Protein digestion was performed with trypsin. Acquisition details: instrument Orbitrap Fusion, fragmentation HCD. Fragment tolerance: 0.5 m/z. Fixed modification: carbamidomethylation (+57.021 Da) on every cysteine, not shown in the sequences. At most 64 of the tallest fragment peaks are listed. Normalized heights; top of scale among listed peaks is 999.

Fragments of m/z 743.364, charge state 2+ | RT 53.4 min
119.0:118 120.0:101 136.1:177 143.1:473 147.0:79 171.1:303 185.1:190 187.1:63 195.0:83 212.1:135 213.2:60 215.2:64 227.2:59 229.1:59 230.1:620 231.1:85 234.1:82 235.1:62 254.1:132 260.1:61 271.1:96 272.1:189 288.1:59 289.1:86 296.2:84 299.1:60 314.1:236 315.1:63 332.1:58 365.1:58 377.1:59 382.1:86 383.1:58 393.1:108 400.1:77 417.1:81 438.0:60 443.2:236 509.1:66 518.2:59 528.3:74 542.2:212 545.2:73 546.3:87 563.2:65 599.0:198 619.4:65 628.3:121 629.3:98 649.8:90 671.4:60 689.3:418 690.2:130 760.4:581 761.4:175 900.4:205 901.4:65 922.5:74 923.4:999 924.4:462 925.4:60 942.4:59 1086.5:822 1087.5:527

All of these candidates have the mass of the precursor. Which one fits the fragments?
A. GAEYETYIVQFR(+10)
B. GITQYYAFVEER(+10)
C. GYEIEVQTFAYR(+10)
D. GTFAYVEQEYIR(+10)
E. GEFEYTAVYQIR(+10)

Select B (GITQYYAFVEER(+10)). The matched b and y ions number 2 for A, 12 for B, 1 for C, 2 for D and 2 for E.

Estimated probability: 99%
Fragment assignments:
mz,ion
185.1,y1
314.1,y2
443.2,y3
542.2,y4
689.3,y5
760.4,y6
923.4,y7
1086.5,y8
171.1,b2
272.1,b3
400.1,b4
563.2,b5
296.2,y2-H2O
671.4,y5-H2O
599.0,y9-H2O²⁺
254.1,b3-H2O
382.1,b4-H2O
545.2,b5-H2O
546.3,b5-NH3
143.1,a2
120.0,immonium F
136.1,immonium Y
690.2,y5 M+1
761.4,y6 M+1
924.4,y7 M+1
1087.5,y8 M+1